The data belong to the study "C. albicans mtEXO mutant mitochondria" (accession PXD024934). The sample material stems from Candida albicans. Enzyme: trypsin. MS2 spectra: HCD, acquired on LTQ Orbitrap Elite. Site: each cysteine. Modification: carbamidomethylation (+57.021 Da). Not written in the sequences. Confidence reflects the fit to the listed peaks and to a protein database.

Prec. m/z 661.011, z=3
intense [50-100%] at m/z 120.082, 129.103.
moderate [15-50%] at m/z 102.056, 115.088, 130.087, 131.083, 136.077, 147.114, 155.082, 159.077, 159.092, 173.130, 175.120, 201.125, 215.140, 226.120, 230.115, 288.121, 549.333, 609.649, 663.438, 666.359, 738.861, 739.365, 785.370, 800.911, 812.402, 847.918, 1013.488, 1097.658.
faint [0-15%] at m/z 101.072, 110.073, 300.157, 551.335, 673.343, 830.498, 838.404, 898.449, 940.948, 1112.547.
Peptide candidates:
- QAVITNELVDIITGASSLD plus a sodium ion in place of a proton (+21.982 Da), site not determined, 0.40
- TAETKQVKVENSTSM(ox)ALK, 0.10
Different peptides fit this precursor.
Measured neutral mass: 1980.011 Da
Ions assigned (best match):
imm. E: 102.056
y10: 1013.488
b7-NH3: 739.365
y8: 785.370
y9: 898.449
a1: 101.072
y11: 1112.547